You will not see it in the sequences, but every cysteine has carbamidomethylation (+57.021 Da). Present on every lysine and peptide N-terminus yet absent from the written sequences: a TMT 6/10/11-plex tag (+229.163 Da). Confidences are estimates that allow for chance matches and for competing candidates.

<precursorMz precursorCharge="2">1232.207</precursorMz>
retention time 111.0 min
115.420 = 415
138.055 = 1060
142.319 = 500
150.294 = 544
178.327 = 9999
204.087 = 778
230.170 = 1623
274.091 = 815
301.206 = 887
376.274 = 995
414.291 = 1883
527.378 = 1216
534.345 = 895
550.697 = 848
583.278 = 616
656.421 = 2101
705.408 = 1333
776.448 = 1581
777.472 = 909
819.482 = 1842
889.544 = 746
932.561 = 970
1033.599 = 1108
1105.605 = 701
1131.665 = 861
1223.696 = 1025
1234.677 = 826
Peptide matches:
1) AILEYLTAEVLELAGNASK [secure]
Chemical formula: C106[13C]8H189N23[15N]2O34
Theoretical neutral mass: 2462.4038 Da
Matched intensity: 51%
Backbone bonds with an ion: 13 of 18
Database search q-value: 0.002
Precursor neutral mass: 2462.399 Da
Order not shown by the fragments: A8-V10, L11-E12, G15-N16, A17-S18
Identified fragments:
230.17 → intact tag
301.21 → b1
376.27 → y1
414.29 → b2
527.38 → b3
534.35 → y3
656.42 → b4
705.41 → y5
776.45 → y6
819.48 → b5
889.54 → y7
932.56 → b6
1033.60 → b7
1131.67 → y9
1223.70 → precursor-NH3++

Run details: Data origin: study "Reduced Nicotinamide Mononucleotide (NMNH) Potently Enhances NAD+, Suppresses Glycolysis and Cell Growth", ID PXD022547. Sampled organism(s): Homo sapiens. Recorded for this sample: material: cultured cells. Protease used: trypsin. Spectra were recorded on Orbitrap Fusion Lumos using HCD fragmentation.